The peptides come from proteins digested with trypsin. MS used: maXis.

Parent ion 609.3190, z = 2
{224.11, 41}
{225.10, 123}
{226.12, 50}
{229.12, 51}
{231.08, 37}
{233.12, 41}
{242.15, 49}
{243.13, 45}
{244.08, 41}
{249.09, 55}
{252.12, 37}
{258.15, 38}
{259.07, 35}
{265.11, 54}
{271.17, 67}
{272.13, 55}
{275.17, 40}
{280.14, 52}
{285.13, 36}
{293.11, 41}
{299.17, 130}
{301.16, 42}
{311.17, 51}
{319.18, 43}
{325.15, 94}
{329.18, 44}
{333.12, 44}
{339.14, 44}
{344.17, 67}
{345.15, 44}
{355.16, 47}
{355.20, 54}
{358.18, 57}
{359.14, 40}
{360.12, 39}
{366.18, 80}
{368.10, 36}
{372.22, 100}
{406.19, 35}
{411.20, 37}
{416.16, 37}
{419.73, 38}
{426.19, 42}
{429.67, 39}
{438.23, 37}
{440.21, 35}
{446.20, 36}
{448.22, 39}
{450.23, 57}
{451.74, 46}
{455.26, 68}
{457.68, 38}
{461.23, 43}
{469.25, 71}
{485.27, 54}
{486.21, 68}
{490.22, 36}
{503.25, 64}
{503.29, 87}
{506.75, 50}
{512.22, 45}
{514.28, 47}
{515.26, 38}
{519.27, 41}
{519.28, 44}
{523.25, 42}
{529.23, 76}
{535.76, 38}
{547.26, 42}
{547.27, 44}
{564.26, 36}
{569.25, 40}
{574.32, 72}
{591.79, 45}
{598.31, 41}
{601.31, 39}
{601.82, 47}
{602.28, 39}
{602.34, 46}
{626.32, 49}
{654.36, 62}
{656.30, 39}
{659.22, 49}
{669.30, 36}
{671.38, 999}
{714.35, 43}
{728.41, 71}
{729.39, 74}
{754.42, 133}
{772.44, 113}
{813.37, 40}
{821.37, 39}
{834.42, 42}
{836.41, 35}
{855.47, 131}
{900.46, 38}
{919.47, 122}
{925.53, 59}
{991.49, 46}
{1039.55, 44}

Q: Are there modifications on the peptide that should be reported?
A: Yes, the peptide has oxidation on M4.

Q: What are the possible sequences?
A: LGQM(+15.99)TPASQLR
Conf.: very strong

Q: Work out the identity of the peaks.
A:
y4: 503.29
y5: 574.32
y6: 671.38
y7: 772.44
y8: 919.47
b3: 299.17
b4: 446.20
b5: 547.26
y6-NH3: 654.36
y7-H2O: 754.42
y8-CH4SO: 855.47
y9-H2O++: 515.26
b5-H2O: 529.23
a3: 271.17
int(SQL-H2O): 311.17
int(SQL): 329.18
int(GQM(+15.99)): 333.12